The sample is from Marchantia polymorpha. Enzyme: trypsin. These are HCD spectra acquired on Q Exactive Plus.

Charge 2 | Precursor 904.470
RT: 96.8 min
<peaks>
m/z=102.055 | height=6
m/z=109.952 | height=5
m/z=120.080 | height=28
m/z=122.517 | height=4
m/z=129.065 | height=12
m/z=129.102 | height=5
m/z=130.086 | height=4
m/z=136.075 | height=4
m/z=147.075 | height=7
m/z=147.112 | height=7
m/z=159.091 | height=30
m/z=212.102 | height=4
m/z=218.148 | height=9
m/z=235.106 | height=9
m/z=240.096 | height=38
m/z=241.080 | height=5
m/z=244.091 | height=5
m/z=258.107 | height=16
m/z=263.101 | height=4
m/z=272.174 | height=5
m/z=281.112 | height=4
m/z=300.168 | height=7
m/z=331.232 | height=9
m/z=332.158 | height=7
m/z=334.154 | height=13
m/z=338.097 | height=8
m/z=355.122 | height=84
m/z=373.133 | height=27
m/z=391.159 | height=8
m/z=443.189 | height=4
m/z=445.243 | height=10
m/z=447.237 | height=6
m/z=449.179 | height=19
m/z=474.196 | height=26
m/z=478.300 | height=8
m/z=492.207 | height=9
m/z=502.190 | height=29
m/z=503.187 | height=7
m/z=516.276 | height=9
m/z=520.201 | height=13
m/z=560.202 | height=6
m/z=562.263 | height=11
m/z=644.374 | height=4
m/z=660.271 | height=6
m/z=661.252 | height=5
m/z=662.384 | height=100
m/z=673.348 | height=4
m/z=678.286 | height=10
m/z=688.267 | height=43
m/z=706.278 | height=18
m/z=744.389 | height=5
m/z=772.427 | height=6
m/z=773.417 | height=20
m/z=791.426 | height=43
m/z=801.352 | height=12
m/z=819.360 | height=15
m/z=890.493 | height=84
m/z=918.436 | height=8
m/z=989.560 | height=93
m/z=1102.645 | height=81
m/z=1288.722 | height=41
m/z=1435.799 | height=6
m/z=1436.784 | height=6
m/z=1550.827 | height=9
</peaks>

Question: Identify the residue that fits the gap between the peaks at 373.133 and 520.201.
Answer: Taking the difference yields 147.068, in agreement with phenylalanine (F), residue mass 147.068.

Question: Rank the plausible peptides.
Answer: EQDFWLVVEPSFLAK
Estimated probability: 0.99
Not ruled out: -

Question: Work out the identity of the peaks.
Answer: [(662.384, "y6"), (989.560, "y9"), (890.493, "y8"), (355.122, "b3-H2O"), (1102.645, "y10"), (791.426, "y7"), (688.267, "b5-H2O"), (1288.722, "y11"), (240.096, "b2-H2O"), (159.091, "imm. W"), (502.190, "b4-H2O"), (120.080, "imm. F"), (373.133, "b3"), (773.417, "y7-H2O"), (449.179, "internal DFW"), (706.278, "b5"), (258.107, "b2"), (819.360, "b6"), (520.201, "b4"), (334.154, "internal FW"), (801.352, "b6-H2O"), (562.263, "internal DFWL"), (678.286, "a5"), (445.243, "internal PSFL"), (492.207, "a4"), (331.232, "y3"), (235.106, "internal SF"), (1550.827, "y13"), (516.276, "internal PSFLA"), (218.148, "y2"), (918.436, "b7"), (391.159, "internal QDF"), (478.300, "y4"), (300.168, "internal WL"), (147.112, "y1"), (332.158, "internal PSF"), (1435.799, "y12"), (102.055, "a1"), (447.237, "internal FWL"), (244.091, "internal QD"), (272.174, "internal WL-CO"), (129.102, "y1-H2O"), (241.080, "b2-NH3"), (644.374, "y6-H2O"), (263.101, "internal DF"), (130.086, "y1-NH3")]

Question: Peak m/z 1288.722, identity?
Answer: The signal at m/z 1288.722 corresponds to y11, namely the last 11 residues (WLVVEPSFLAK), charge 1+.

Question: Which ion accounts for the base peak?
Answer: The peak at m/z 662.384 is y6: the last 6 residues (PSFLAK), charge 1+.